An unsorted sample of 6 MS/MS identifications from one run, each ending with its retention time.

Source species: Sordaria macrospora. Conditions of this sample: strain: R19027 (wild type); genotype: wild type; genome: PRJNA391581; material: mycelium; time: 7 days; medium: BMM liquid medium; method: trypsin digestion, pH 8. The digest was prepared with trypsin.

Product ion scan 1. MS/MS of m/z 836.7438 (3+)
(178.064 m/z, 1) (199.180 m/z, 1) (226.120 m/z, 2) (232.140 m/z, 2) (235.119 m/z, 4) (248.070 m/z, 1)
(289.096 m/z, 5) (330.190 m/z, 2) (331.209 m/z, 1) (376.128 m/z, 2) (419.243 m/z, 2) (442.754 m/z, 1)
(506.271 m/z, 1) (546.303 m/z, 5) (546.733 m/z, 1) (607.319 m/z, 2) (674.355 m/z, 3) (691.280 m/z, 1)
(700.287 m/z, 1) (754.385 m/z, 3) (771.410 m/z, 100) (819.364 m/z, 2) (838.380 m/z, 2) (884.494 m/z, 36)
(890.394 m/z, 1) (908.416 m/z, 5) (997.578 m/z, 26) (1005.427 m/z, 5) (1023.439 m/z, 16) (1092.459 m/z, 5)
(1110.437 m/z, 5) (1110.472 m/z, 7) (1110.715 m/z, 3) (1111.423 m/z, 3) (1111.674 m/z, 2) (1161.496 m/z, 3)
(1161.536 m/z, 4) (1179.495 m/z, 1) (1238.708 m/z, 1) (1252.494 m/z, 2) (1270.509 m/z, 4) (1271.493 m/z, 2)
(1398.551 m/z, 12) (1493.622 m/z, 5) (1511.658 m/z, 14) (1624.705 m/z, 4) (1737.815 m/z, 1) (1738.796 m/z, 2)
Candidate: HPLASTN[Deamidated]DADSC[Carbamidomethyl]QLIIPQSQVGR (95%)
Peak annotations:
ion	m/z
y2	232.14
y3	331.21
y5	546.30
y6	674.36
y7	771.41
y8	884.49
y8++	442.75
y9	997.58
y11	1238.71
b2	235.12
b4	419.24
b5	506.27
b6	607.32
b9	908.42
b10	1023.44
b11	1110.47
b12	1270.51
b13	1398.55
b14	1511.66
b15	1624.71
b16	1737.82
y7-NH3	754.39
b3-H2O	330.19
b8-H2O	819.36
b9-H2O	890.39
b10-H2O	1005.43
b11-H2O	1092.46
b11-H2O++	546.73
b12-H2O	1252.49
b13-NH3++	691.28
b14-H2O	1493.62
internal-PQ	226.12
internal-SC[Carbamidomethyl]	248.07
internal-C[Carbamidomethyl]Q	289.10
internal-SC[Carbamidomethyl]Q	376.13
Retention time: 51.2 min

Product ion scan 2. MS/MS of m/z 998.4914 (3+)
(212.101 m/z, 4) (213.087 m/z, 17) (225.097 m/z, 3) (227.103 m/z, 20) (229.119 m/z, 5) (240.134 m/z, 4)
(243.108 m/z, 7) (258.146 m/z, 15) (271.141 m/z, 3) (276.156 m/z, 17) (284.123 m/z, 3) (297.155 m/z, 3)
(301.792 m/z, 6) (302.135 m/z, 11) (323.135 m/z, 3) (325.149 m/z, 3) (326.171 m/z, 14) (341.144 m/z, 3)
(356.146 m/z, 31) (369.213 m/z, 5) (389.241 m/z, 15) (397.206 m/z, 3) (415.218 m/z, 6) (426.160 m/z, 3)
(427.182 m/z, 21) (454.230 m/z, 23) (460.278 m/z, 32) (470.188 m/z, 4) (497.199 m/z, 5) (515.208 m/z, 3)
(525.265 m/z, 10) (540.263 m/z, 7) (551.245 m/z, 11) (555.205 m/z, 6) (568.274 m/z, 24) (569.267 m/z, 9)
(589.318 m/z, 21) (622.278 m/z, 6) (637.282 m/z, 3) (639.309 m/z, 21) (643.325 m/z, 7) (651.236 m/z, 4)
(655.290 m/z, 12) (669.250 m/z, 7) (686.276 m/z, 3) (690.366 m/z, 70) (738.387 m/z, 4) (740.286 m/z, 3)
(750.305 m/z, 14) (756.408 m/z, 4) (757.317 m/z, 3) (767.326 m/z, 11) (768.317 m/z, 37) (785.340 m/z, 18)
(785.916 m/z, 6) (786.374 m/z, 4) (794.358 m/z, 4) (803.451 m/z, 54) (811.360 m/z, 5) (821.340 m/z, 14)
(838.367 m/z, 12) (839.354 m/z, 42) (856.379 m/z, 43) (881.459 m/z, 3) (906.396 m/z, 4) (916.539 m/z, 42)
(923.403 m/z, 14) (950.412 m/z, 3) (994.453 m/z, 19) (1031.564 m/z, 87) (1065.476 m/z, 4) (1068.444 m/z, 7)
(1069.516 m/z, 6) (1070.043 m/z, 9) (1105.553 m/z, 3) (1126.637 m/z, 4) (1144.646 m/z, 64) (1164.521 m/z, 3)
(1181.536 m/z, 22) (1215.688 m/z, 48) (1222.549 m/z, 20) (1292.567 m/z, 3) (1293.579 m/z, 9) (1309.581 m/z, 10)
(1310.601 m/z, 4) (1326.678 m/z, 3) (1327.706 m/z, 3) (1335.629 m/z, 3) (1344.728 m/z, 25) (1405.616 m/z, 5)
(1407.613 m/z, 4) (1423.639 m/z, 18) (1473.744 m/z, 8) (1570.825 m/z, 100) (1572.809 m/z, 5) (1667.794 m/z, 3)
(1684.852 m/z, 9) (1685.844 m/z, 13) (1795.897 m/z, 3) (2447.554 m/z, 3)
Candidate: GNVGDEGGVAPDIQNPEEALDLITEAIEK (99%)
Peak annotations:
ion	m/z
y2	276.16
y3	389.24
y4	460.28
y5	589.32
y6	690.37
y7	803.45
y8	916.54
y9	1031.56
y10	1144.65
y11	1215.69
y12	1344.73
y13	1473.74
y14	1570.83
y14++	785.92
y15	1684.85
b3	271.14
b8	686.28
b9	785.34
b10	856.38
b12	1068.44
b13	1181.54
b14	1309.58
b15	1423.64
y2-H2O	258.15
y10-H2O	1126.64
y12-NH3	1327.71
y16-NH3	1795.90
b5-NH3	426.16
b6-NH3	555.21
b8-NH3	669.25
b9-H2O	767.33
b9-NH3	768.32
b10-H2O	838.37
b10-NH3	839.35
b13-NH3	1164.52
b14-NH3	1292.57
b15-H2O	1405.62
internal-NP	212.10
internal-PD	213.09
internal-PE	227.10
internal-DI	229.12
internal-QN	243.11
internal-APD	284.12
internal-TEA	302.14
internal-NPE-H2O	323.14
internal-PDI	326.17
internal-NPE	341.14
internal-PEE	356.15
internal-APDI	397.21
internal-ITEA	415.22
internal-PEEA	427.18
internal-PDIQ	454.23
internal-NPEE	470.19
internal-PEEAL	540.26
internal-PDIQN	568.27
internal-PEEALD	655.29
y15 13C	1685.84
Retention time: 115.1 min

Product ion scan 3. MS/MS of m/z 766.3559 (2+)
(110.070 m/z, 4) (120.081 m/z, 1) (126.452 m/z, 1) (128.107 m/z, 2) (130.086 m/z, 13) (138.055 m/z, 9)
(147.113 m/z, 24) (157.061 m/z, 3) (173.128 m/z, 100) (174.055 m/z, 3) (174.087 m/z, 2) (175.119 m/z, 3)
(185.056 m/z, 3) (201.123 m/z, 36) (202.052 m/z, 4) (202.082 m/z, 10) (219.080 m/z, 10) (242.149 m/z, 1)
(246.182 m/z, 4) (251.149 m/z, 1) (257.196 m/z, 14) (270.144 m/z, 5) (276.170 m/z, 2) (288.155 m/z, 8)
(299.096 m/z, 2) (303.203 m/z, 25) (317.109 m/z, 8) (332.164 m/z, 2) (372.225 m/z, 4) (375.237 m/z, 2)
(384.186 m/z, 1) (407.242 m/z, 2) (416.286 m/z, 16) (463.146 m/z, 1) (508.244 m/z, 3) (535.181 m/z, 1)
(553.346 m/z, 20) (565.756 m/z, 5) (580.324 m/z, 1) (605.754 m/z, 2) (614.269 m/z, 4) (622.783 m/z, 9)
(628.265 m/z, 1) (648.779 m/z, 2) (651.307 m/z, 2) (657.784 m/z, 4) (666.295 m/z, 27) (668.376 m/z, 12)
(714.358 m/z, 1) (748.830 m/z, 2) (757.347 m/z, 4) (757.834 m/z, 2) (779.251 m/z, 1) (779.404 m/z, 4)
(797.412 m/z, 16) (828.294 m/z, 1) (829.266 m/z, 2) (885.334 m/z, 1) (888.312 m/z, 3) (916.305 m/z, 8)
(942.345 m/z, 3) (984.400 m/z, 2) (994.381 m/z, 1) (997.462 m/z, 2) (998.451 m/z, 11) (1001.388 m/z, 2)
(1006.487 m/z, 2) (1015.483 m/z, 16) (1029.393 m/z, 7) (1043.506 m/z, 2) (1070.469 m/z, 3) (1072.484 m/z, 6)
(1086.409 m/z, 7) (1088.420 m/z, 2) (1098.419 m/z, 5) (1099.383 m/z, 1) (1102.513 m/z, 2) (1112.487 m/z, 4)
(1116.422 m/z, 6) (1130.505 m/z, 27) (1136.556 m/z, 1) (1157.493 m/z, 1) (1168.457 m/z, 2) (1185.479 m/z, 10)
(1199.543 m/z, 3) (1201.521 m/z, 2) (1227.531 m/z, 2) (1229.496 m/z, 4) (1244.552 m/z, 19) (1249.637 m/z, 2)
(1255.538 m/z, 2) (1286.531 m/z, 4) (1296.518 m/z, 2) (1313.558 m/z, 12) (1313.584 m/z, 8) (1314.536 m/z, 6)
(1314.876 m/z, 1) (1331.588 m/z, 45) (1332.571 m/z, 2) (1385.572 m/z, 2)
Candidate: SLSNDW[Dioxidation]EDHLGVK (90%)
Peak annotations:
ion	m/z
y1	147.11
y2	246.18
y3	303.20
y4	416.29
y5	553.35
y6	668.38
y7	797.41
y8	1015.48
y8++	508.24
y9	1130.51
y9++	565.76
y10	1244.55
y10++	622.78
y11	1331.59
y11++	666.30
b2	201.12
b3	288.16
b9	1116.42
b10	1229.50
b11	1286.53
y1-NH3	130.09
y7-H2O	779.40
y8-H2O	997.46
y8-NH3	998.45
y9-H2O	1112.49
y10-NH3	1227.53
y10-NH3++	614.27
y11-H2O	1313.58
y11-NH3++	657.78
b3-H2O	270.14
b4-H2O	384.19
b9-H2O	1098.42
b9-NH3	1099.38
a2	173.13
a9	1088.42
p-H2O++	757.35
p-NH3++	757.83
internal-SN-CO	174.09
internal-SN	202.08
internal-HL	251.15
internal-SND-H2O	299.10
internal-SND	317.11
internal-HLGV	407.24
internal-DW[Dioxidation]E	463.15
internal-SNDW[Dioxidation]	535.18
imm. H	110.07
Retention time: 34.6 min

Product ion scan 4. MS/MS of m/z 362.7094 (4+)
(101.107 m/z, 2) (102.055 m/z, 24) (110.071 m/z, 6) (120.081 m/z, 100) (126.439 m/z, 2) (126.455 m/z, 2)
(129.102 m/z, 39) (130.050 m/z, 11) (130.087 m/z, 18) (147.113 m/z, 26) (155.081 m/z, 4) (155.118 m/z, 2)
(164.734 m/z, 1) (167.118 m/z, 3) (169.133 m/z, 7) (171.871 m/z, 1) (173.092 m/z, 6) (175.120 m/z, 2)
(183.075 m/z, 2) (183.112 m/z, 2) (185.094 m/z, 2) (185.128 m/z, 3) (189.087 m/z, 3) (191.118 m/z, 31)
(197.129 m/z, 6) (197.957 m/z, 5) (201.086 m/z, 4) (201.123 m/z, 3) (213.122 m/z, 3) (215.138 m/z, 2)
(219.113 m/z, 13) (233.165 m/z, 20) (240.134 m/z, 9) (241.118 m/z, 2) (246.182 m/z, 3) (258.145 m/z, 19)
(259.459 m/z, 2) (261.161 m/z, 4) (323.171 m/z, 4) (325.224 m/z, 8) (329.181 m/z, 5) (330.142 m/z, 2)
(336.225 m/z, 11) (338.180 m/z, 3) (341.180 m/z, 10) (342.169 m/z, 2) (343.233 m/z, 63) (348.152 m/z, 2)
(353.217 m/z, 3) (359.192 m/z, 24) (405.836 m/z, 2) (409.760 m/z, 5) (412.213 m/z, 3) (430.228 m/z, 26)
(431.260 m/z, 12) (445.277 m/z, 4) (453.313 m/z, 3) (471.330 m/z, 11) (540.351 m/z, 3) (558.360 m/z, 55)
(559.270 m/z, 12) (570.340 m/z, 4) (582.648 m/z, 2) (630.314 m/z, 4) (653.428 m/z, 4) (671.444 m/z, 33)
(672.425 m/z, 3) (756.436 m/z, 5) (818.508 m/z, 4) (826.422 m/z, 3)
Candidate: KETAEAFLSKPVK (99%)
Peak annotations:
ion	m/z
y1	147.11
y2	246.18
y3	343.23
y4	471.33
y5	558.36
y6	671.44
y6++	336.23
y7	818.51
y7++	409.76
y8++	445.28
b2	258.15
b3	359.19
b4	430.23
b5	559.27
b6	630.31
y1-H2O	129.10
y1-NH3	130.09
y3-H2O	325.22
y5-H2O	540.35
y6-H2O	653.43
b2-H2O	240.13
b2-NH3	241.12
b3-H2O	341.18
b3-NH3	342.17
b4-H2O	412.21
a1	101.11
internal-TA-H2O	155.08
internal-PV-CO	169.13
internal-TA	173.09
internal-AE-H2O	183.08
internal-LS-H2O	183.11
internal-AF-CO	191.12
internal-PV	197.13
internal-AE	201.09
internal-LS	201.12
internal-AF	219.11
internal-FL-CO	233.17
internal-FL	261.16
imm. E	102.06
imm. F	120.08
Retention time: 19.1 min

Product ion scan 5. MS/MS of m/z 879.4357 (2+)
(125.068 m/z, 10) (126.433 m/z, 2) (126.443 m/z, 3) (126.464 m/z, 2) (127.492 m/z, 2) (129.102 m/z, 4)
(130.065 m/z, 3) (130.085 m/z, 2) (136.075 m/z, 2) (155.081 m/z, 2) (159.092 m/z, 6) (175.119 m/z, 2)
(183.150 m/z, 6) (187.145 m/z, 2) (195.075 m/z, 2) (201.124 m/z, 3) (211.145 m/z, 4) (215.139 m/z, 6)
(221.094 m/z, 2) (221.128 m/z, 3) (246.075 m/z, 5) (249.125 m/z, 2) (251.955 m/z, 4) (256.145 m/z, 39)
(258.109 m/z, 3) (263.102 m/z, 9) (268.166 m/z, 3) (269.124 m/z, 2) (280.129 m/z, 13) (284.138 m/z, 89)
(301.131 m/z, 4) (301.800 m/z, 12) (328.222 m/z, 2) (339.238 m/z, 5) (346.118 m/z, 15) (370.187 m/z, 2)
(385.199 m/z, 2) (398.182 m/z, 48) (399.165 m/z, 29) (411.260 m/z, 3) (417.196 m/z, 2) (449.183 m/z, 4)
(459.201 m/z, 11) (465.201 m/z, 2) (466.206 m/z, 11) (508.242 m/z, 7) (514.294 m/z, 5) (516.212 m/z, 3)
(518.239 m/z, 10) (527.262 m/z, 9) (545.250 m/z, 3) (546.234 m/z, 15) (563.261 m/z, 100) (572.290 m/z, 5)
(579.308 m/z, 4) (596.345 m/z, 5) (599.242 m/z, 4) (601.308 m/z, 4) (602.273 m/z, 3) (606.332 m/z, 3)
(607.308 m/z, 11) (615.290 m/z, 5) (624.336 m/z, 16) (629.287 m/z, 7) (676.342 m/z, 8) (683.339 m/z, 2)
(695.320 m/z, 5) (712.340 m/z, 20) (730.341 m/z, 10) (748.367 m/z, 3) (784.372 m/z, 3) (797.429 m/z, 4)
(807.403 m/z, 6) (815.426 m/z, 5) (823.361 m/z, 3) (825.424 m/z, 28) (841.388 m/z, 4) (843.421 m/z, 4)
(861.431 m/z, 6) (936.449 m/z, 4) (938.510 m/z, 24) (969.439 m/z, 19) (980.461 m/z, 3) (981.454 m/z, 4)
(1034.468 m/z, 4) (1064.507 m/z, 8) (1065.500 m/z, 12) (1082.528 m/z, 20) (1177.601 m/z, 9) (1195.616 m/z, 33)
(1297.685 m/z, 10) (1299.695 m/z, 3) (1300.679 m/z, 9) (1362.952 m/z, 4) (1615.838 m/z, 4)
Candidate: QEPLGVC[Carbamidomethyl]GQIIPWNF (99%)
Peak annotations:
ion	m/z
y2	280.13
y3	466.21
y4	563.26
y5	676.34
b2	258.11
b6	624.34
b7	784.37
b8	841.39
b9	969.44
b10	1082.53
b11	1195.62
y2-NH3	263.10
y3-NH3	449.18
y4-H2O	545.25
y4-NH3	546.23
b5-NH3	508.24
b6-NH3	607.31
b10-NH3	1065.50
b11-H2O	1177.60
a6	596.35
internal-PLG	268.17
internal-C[Carbamidomethyl]GQ	346.12
internal-PWN	398.18
internal-C[Carbamidomethyl]GQI	459.20
internal-PLGVC[Carbamidomethyl]	527.26
imm. W	159.09
Retention time: 106.8 min

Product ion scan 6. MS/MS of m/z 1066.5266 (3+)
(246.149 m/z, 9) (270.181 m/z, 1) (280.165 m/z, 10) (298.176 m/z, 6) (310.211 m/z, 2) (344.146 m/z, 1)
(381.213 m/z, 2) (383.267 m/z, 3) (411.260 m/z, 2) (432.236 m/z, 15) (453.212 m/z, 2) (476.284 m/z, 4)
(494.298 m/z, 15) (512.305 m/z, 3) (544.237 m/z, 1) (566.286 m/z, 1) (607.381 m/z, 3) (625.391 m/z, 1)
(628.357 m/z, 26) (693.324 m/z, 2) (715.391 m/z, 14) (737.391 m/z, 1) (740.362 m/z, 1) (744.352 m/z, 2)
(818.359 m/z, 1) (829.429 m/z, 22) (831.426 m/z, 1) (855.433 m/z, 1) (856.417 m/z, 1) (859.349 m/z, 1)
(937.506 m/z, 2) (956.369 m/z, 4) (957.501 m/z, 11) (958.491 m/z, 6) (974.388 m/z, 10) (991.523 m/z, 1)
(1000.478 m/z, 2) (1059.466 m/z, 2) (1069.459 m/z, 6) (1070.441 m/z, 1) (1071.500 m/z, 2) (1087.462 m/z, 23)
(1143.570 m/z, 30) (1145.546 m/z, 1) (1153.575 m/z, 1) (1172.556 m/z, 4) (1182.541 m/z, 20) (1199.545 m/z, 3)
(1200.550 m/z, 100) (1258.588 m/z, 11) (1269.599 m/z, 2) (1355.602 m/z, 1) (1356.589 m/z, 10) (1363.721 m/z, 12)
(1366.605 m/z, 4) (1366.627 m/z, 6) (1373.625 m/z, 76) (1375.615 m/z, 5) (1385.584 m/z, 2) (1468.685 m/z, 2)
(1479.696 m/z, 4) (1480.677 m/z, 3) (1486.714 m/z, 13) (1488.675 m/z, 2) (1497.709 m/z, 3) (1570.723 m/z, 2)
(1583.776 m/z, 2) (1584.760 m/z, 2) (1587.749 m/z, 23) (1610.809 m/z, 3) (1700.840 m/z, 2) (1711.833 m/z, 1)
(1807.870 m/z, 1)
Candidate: EASEAFSHDLLPSLLTLN[Deamidated]DWQNSPVWAR (99%)
Peak annotations:
ion	m/z
y3	432.24
y5	628.36
y6	715.39
y7	829.43
y8	957.50
y9	1143.57
y10	1258.59
y11	1373.63
y12	1486.71
y13	1587.75
y14	1700.84
b8	859.35
b9	974.39
b10	1087.46
b10++	544.24
b11	1200.55
b14	1497.71
b15	1610.81
b16	1711.83
b16++	856.42
y11-H2O	1355.60
y11-NH3	1356.59
y12-H2O	1468.69
y13-NH3	1570.72
b9-H2O	956.37
b10-H2O	1069.46
b11-H2O	1182.54
b13-H2O	1366.63
b14-H2O	1479.70
b14-H2O++	740.36
a10	1059.47
a11	1172.56
internal-LPS-H2O	280.17
internal-LPS	298.18
internal-LN[Deamidated]D	344.15
internal-LLPS	411.26
internal-SHDL	453.21
internal-PSLLT	512.31
internal-PSLLTL	625.39
Retention time: 103.8 min